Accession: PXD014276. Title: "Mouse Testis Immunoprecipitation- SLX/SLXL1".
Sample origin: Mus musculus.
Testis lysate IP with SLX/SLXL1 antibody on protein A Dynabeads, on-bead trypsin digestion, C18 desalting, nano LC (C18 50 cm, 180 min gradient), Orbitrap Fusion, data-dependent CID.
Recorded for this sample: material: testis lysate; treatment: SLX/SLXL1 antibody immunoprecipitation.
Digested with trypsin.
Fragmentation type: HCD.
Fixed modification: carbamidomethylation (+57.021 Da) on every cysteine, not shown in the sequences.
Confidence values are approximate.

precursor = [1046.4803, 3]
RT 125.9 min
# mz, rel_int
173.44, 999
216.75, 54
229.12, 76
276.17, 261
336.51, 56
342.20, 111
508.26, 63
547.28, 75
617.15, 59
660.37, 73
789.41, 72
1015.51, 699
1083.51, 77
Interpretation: LDLMEEQNPVTHDDENEIPEEIVGDTR 90%
Chemical formula: C130H205N35O53S
Precursor error: +1.5 ppm
Explained intensity: 53%
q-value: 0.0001
Interpreted peaks:
ion	m/z
y2	276.17
y5	547.28
y6	660.37
y7	789.41
y9	1015.51
y9 2+	508.26
b2	229.12
b3	342.20